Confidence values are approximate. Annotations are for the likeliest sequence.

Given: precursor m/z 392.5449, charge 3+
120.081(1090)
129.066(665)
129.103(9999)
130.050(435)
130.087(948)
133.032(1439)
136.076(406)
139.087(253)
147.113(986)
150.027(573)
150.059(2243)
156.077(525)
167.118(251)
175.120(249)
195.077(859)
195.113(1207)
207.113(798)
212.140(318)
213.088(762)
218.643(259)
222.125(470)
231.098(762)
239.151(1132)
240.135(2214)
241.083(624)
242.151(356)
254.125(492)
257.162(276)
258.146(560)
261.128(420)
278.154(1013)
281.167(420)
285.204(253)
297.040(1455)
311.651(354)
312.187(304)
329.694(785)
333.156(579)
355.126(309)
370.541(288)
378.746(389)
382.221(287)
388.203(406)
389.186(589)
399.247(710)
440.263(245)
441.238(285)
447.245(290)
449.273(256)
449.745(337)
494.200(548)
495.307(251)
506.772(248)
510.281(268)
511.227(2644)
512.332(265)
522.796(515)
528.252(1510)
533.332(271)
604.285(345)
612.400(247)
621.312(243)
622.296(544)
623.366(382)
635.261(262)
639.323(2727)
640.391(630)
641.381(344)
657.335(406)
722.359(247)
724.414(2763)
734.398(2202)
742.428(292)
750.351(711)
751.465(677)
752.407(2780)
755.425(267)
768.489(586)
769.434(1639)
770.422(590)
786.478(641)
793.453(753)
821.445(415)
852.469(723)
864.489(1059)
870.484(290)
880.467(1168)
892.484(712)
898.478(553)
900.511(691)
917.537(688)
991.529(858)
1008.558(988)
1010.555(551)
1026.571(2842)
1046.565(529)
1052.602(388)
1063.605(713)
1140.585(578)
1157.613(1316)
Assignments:
150.06 → y1
278.15 → y2
917.54 → y7
657.34 → b5
770.42 → b6
898.48 → b7
449.75 → b7++
1026.57 → b8
261.13 → y2-NH3
388.20 → y3-H2O
389.19 → y3-NH3
786.48 → y6-NH3
900.51 → y7-NH3
241.08 → b2-H2O
355.13 → b3-H2O
511.23 → b4-H2O
639.32 → b5-H2O
752.41 → b6-H2O
880.47 → b7-H2O
1008.56 → b8-H2O
231.10 → a2
742.43 → a6
870.48 → a7
399.25 → internal-NRK
512.33 → internal-NRKL
Ranking:
- EENRKLQKM	99%
Mods: none
Monoisotopic mass: 1174.6128 Da
Error: +0.0 ppm
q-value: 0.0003
Organism: Homo sapiens

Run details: organism=Homo sapiens. Proteogenomic study of the MHC class I immunopeptidome of primary non-small cell lung cancer tumors, using sample-specific RNA-seq databases to identify MHC I-associated peptides and classify them as mutated or unmutated tumor antigens. All runs are tumor samples from individual patients, some injected twice, with no treatment or control groups. The sample: material: lung tumor tissue; clinical group: non-small cell lung carcinoma; extract: MHC class I immunoprecipitation (W6/32), eluted peptides. Measurement was carried out with no protease digestion. Source instrument: orbitrap.